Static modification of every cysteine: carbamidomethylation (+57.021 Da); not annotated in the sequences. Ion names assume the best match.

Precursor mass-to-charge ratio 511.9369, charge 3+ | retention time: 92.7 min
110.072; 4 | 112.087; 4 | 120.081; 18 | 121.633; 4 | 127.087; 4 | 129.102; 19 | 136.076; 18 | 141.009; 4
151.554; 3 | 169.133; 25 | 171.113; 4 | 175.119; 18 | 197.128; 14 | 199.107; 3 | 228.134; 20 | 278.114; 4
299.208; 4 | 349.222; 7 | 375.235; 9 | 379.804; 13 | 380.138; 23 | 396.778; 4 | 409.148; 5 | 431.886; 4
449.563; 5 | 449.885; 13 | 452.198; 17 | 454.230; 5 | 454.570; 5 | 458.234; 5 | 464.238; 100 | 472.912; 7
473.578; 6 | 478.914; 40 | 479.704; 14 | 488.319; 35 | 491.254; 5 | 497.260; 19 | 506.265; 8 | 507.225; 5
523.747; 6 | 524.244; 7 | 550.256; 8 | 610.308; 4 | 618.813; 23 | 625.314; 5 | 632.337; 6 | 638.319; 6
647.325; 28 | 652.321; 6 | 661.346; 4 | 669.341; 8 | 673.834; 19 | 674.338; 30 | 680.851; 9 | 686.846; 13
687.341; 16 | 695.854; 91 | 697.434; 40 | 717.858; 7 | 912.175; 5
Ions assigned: 175.119 y1 +R | 375.235 y3 +TV | 488.319 y4 +L | 618.813 y11^2 | 669.341 y12^2 +T | 478.914 y13^3 +P | 197.128 b2 +VP | 610.308 y11-NH3^2 | 169.133 a2 | 506.265 precursor-NH3^3 | 112.087 imm R-NH3
Candidates, best first: {"VPTPNVSVVDLTVR plus a calcium ion in place of two protons (+37.947 Da), site not determined": "low, 40%"}
Observed mass: 1532.789 Da

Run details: The study's record names Escherichia coli and Bacillus subtilis subsp. subtilis 6051-HGW. Recorded for this sample: strain: K12; material: cells; medium: M9 minimal medium with glucose; treatment: glucose-2-13C labeling; dose: 0% 13C2 glucose (natural abundance). Enzyme used for proteolysis: trypsin. The instrument was Q Exactive Plus, and the fragmentation method was HCD.